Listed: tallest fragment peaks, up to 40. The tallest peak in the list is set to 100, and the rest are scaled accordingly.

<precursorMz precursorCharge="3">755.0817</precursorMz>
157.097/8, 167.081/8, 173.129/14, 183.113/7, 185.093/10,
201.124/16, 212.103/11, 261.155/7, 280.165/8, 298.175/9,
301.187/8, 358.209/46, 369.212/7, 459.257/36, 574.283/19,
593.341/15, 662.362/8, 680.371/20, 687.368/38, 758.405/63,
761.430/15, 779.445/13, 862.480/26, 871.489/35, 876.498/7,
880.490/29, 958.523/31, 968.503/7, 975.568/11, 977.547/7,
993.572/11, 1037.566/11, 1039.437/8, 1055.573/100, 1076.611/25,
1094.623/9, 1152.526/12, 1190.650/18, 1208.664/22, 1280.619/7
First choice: VTAALHSVTLTNPSLALDTPNK
How sure: 0.99
Theoretical neutral mass: 2262.2220 Da; Error: +0.6 ppm; Order taken from the database: V1-T2, A3-H6, N21-K22
Identified fragments: int(PS-28) = 157.097, int(PS-18) = 167.081, a2 = 173.129, b2-18 = 183.113, int(PS) = 185.093, b2 = 201.124, int(NP) = 212.103, y2 = 261.155, int(PSL-18) = 280.165, int(PSL) = 298.175, y3 = 358.209, int(PSLA) = 369.212, y4 = 459.257, y5 = 574.283, b6 = 593.341, b7-18 = 662.362, b7 = 680.371, y6 = 687.368, y7 = 758.405, b8-18 = 761.430, b8 = 779.445, b9-18 = 862.480, y8 = 871.489, b9 = 880.490, y9 = 958.523, b10-18 = 975.568, b10 = 993.572, y10-18 = 1037.566, y10 = 1055.573, b11-18 = 1076.611, b11 = 1094.623, b12-18 = 1190.650, b12 = 1208.664

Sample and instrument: Species sampled: Verticillium dahliae JR2. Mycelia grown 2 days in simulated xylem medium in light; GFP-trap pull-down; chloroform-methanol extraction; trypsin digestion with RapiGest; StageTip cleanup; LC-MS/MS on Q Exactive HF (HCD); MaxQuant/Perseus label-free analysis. The sample: strain: JR2; material: mycelium; medium: simulated xylem medium; time: 2 days; extract: GFP pull-down eluate. Digest: trypsin. Acquired on Q Exactive HF. Fragment peaks have been charge-reduced to 1+ wherever their charge could be determined.